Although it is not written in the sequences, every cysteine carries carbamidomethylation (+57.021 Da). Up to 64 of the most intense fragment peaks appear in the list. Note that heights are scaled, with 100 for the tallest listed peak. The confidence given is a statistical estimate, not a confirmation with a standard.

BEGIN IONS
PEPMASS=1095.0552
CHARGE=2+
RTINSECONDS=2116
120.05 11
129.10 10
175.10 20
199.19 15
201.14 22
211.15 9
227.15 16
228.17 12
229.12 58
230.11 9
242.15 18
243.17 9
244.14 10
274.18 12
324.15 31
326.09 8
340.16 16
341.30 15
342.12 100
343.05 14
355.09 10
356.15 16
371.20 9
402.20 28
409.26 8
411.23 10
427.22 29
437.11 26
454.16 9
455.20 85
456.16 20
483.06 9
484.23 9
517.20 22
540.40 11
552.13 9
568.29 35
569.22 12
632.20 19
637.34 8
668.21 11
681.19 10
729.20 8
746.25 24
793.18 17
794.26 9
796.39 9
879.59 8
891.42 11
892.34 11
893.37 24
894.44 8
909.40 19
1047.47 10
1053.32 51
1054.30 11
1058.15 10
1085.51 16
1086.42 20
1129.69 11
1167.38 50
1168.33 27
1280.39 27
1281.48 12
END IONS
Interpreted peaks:
120.05  Imm-F
175.10  y1
201.14  a2
229.12  b2
274.18  y2
324.15  b3-H2O
342.12  b3
402.20  y3
427.22  a4
437.11  b4-H2O
455.20  b4
456.16  b4 13C
517.20  y4
568.29  b5
569.22  b5 13C
632.20  y5
729.20  y6-NH3
746.25  y6
891.42  b8-H2O
893.37  y7
894.44  y7 13C
909.40  b8
1053.32  y8
1054.30  y8 13C
1167.38  y9
1168.33  y9 13C
1280.39  y10
1281.48  y10 13C
Candidate sequences:
1. EVLIIQNVLNCFNDDQVR (prob. 0.99)
Elemental formula: C94H153N27O31S | Mass error: +0.5 ppm | Explained intensity: 66% | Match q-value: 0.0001 | Taxon: Drosophila melanogaster | Measured neutral mass: 2188.096 Da | Order not shown by the fragments: E1-V2, Q6-V8

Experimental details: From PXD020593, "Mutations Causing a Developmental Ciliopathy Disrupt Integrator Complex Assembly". Species in the dataset: Drosophila melanogaster and Homo sapiens. Sample conditions: strain: S2. Digestion protease: trypsin. Spectrometer: Orbitrap Fusion. Fragment tolerance: 0.5 m/z.